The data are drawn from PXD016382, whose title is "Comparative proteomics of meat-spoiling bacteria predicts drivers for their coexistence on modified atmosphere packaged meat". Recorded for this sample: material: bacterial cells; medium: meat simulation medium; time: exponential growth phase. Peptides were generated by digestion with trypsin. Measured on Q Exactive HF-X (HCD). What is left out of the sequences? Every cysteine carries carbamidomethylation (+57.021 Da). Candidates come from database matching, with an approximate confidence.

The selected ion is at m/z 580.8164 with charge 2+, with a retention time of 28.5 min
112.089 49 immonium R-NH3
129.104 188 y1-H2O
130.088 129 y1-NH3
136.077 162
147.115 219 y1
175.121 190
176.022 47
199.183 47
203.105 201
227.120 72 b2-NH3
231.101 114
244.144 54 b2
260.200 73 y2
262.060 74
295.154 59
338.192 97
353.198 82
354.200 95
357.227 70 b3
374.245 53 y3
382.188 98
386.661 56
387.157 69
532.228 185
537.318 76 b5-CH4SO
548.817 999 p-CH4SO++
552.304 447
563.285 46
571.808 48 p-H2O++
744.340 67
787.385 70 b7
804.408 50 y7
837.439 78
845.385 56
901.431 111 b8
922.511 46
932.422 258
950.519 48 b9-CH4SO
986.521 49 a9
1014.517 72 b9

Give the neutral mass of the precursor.
Applying (m/z − 1.00728) × 2 yields 1159.618 Da.

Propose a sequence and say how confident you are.
1) SRIPM(+15.99)GENLK | 0.99

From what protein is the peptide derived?
2,3-bisphosphoglycerate-dependent phosphoglycerate mutase (gpmA, A0A2R8A334, Carnobacterium divergens), residues 143 to 152.